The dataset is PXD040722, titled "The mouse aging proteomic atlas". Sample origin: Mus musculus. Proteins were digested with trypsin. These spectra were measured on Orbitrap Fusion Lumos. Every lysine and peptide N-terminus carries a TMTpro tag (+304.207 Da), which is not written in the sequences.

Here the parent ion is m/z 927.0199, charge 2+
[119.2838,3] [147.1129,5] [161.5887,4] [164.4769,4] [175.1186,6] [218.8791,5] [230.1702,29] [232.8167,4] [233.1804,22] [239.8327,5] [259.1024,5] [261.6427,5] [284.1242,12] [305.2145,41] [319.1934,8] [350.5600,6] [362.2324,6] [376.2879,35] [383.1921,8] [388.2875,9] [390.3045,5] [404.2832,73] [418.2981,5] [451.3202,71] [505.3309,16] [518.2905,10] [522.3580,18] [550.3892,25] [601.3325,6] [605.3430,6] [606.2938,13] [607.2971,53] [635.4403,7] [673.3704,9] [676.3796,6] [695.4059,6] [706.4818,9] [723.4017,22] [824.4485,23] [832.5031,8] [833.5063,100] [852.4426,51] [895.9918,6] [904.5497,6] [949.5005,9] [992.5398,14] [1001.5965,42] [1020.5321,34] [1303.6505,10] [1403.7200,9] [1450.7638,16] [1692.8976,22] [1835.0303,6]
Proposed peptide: VTW(diox)EPAPGEVK (confidence 90%)
Chemical formula: C72[13C]14H135N15[15N]4O25 | Calculated monoisotopic mass: 1852.0228 Da | Intensity explained: 64% | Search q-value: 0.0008 | Taxon: Mus musculus | Precursor neutral mass: 1852.025 Da | Residues whose order the peaks leave open: P7-E9
Identified fragments: 284.1242 is internal PGE; 305.2145 is tag ion; 376.2879 is a1; 383.1921 is internal PGEV; 404.2832 is b1; 451.3202 is y1; 505.3309 is b2; 550.3892 is y2; 695.4059 is a3; 723.4017 is b3; 824.4485 is a4; 833.5063 is y5; 852.4426 is b4; 904.5497 is y6; 949.5005 is b5; 992.5398 is a6; 1001.5965 is y7; 1020.5321 is b6; 1303.6505 is b9